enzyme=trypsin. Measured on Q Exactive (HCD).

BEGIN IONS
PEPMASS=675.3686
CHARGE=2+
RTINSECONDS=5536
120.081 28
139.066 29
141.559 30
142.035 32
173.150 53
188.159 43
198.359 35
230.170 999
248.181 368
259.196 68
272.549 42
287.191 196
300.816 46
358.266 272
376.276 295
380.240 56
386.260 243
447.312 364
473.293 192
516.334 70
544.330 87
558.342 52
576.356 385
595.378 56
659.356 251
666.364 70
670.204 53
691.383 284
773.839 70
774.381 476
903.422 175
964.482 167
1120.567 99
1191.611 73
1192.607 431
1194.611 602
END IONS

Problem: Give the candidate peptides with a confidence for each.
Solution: [TMT6plex]-GVSADDEAK[TMT6plex] (0.99)

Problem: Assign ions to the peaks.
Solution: y1+ = 376.276, y2+ = 447.312, y3+ = 576.356, y4+ = 691.383, y7+ = 964.482, b1+ = 287.191, b2+ = 386.260, b3+ = 473.293, b4+ = 544.330, b5+ = 659.356, b6+ = 774.381, b7+ = 903.422, y3-H2O+ = 558.342, a1+ = 259.196, a2+ = 358.266, a4+ = 516.334, parent-H2O++ = 666.364, intact tag = 230.170

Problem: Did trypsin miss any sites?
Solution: It has none.

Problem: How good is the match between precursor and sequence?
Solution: Taking 675.3693 as the calculated m/z, the error equals -1.0 ppm.

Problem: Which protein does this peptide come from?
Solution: Nephronectin (NPNT, Q6UXI9), residues 404 to 412.

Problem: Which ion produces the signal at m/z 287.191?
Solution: m/z 287.191, ion b1+, the first residue (G), charge 1+.